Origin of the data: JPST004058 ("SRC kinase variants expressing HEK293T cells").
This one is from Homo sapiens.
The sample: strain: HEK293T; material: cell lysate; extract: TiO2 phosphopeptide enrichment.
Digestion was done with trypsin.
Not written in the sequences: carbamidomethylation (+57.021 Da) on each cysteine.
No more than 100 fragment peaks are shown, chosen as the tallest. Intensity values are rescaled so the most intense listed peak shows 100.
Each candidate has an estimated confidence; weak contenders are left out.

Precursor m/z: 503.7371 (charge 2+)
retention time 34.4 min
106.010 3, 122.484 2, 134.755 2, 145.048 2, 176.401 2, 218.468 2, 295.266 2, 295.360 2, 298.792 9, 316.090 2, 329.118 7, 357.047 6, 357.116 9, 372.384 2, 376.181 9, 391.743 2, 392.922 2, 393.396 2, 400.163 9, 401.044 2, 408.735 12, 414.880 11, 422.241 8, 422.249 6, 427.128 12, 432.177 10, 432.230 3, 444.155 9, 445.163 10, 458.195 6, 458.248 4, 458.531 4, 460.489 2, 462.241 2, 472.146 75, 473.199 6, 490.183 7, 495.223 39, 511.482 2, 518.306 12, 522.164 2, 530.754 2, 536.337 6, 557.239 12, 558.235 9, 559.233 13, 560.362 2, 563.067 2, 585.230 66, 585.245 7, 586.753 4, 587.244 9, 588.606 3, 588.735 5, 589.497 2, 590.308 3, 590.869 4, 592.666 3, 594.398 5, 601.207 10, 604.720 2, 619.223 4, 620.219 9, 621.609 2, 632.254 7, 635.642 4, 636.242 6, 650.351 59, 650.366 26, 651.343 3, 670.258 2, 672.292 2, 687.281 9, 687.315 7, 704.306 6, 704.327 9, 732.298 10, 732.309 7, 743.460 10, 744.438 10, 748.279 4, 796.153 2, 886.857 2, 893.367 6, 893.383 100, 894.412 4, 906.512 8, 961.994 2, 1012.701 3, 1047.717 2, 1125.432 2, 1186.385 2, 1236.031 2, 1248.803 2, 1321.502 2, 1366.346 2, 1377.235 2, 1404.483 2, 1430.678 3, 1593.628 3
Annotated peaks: y(6) 893.38, b(3) 472.15, b(4) 585.23, y(5) 650.35, prec-NH3++ 495.22, y(4)-NH3 518.31, a(4) 557.24, b(5) 732.30, a(3) 444.16, b(2) 357.12, y(3) 422.24, a(5) 704.31
Peptide call: IY[Phospho]DIFQK, 0.70; or IY[Phospho]DLFQK, 0.10
Neutral mass: 1005.460 Da